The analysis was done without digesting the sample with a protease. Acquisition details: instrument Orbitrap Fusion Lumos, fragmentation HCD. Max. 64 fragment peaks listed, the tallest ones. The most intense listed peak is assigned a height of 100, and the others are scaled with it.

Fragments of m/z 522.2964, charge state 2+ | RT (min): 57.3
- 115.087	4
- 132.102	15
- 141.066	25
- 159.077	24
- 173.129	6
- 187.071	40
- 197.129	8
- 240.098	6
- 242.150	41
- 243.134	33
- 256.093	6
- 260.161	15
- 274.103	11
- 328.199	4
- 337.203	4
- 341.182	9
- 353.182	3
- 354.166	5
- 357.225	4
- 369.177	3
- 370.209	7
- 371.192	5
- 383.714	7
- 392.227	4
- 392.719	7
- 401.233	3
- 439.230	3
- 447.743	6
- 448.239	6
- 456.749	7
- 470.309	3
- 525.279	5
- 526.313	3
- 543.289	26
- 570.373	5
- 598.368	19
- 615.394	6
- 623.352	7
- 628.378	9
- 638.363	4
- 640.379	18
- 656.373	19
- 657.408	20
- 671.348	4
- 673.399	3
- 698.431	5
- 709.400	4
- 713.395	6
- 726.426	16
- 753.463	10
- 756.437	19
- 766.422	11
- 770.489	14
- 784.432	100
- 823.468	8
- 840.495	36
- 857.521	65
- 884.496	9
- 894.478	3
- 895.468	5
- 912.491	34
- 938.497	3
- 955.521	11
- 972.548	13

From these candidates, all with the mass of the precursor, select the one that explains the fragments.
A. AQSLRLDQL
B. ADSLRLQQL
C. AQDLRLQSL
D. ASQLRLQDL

Candidate B. Matched ions (b and y): 7 for A, 14 for B, 4 for C and 5 for D.

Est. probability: 0.99
Peak annotations: 132.102 [y1], 260.161 [y2], 657.408 [y5], 770.489 [y6], 857.521 [y7], 972.548 [y8], 187.071 [b2], 274.103 [b3], 543.289 [b5], 656.373 [b6], 784.432 [b7], 392.719 [b7++], 912.491 [b8], 456.749 [b8++], 242.150 [y2-H2O], 243.134 [y2-NH3], 370.209 [y3-H2O], 371.192 [y3-NH3], 640.379 [y5-NH3], 753.463 [y6-NH3], 840.495 [y7-NH3], 955.521 [y8-NH3], 256.093 [b3-H2O], 369.177 [b4-H2O], 525.279 [b5-H2O], 638.363 [b6-H2O], 766.422 [b7-H2O], 383.714 [b7-H2O++], 894.478 [b8-H2O], 895.468 [b8-NH3], 447.743 [b8-H2O++], 448.239 [b8-NH3++], 159.077 [a2], 628.378 [a6], 756.437 [a7], 884.496 [a8], 357.225 [int(SLR)], 470.309 [int(SLRL)], 526.313 [int(RLQQ)]